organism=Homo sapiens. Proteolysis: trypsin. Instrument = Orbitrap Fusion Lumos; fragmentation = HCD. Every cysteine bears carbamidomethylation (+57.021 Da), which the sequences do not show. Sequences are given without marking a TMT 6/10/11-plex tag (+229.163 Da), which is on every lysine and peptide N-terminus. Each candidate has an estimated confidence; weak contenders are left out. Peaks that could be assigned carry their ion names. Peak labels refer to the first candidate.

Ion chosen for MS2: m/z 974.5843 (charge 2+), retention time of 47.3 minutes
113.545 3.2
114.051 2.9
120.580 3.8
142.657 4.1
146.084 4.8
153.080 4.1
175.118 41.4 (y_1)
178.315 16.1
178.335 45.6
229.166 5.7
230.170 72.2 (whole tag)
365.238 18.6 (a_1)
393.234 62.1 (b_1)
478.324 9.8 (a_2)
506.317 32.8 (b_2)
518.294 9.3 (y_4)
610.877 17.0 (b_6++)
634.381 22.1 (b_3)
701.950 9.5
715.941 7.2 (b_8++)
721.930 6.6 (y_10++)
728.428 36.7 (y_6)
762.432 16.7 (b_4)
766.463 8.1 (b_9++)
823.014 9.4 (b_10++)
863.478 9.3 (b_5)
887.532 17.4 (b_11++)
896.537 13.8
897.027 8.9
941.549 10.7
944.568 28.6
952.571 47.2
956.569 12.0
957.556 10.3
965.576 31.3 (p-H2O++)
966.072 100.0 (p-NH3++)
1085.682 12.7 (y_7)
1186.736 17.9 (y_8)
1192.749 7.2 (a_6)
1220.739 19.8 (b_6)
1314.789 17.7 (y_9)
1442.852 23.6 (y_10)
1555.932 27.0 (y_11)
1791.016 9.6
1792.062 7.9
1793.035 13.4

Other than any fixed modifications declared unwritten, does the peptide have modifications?
Nope.

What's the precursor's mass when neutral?
First m/z − 1.00728, then × 2: 1947.154 Da.

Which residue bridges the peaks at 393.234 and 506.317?
Here the gap is 113.083, a match for leucine or isoleucine (L/I) with its residue mass of 113.084.

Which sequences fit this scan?
YIQQTKPLTLER, 99%